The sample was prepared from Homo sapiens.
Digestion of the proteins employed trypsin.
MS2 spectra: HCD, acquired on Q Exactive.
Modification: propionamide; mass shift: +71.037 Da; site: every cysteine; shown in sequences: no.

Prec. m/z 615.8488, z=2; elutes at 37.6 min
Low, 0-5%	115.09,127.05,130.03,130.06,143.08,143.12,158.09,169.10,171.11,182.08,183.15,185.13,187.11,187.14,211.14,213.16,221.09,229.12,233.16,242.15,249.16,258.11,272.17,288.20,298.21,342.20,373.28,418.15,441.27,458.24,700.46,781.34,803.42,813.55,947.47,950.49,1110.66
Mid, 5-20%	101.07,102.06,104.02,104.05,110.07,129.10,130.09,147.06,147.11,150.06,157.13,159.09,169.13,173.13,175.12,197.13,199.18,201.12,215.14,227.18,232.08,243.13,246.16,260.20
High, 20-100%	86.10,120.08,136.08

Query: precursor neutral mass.
Subtract 1.00728 from the m/z and multiply the result by 2: 1229.683 Da.

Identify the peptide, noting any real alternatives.
  CGWLDLVLLK (confident, 99%)

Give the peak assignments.
86.10 (immonium L/I), 129.10 (y1-H2O), 130.09 (y1-NH3), 147.06 (a1), 147.11 (y1), 159.09 (immonium W), 232.08 (b2), 260.20 (y2), 342.20 (int(LDL)), 373.28 (y3), 418.15 (b3), 441.27 (int(LDLV)), 700.46 (y6), 813.55 (y7)

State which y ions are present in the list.
y1, y2, y3, y6 and y7.

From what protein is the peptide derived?
Adenylosuccinate synthetase isozyme 2 (ADSS2, P30520), residues 338 to 347.

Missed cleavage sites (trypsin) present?
It has none.

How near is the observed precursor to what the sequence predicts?
Error -0.9 ppm vs. calculated m/z 615.8494.